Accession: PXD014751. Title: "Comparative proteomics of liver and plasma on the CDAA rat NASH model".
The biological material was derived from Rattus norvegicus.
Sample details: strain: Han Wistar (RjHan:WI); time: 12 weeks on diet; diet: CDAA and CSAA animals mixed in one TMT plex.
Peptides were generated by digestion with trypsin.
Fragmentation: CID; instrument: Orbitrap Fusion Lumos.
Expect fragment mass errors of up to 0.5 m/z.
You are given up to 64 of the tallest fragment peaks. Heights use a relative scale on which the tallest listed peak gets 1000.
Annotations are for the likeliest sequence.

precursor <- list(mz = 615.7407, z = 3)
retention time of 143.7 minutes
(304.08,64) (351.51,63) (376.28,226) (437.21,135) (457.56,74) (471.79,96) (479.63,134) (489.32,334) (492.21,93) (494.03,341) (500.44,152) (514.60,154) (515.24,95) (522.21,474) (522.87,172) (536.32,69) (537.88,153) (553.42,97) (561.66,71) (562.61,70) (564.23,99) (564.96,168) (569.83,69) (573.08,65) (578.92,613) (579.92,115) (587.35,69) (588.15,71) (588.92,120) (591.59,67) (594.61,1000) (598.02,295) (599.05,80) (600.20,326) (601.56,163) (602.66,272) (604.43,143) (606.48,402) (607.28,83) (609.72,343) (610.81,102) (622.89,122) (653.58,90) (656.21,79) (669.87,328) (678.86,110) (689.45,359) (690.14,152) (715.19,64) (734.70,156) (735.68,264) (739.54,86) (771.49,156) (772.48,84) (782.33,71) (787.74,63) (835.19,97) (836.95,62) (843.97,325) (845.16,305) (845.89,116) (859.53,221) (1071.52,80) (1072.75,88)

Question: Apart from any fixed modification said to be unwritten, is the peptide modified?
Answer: Yes. To be listed: a TMT 6/10/11-plex tag on the N-terminus, a TMT 6/10/11-plex tag on K1 and a TMT 6/10/11-plex tag on K11.

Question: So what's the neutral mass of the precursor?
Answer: The m/z less the proton mass (1.00728), all multiplied by 3, is 1844.200 Da.

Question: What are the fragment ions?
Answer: 376.28 is y1+ | 489.32 is y2+ | 689.45 is y4+ | 859.53 is y6+ | 594.61 is y9++ | 587.35 is b1+ | 437.21 is b4++ | 494.03 is b5++ | 522.21 is b6++ | 578.92 is b7++ | 622.89 is b8++ | 678.86 is b9++ | 735.68 is b10++ | 569.83 is b7-H2O++ | 669.87 is b9-H2O++ | 609.72 is precursor-H2O+++

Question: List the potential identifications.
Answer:
#1 (+229.16)-K(+229.16)ANTIGISLIK(+229.16) - confident

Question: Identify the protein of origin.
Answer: Glycerol-3-phosphate dehydrogenase [NAD(+)], cytoplasmic (Gpd1, O35077), residues 110 to 120.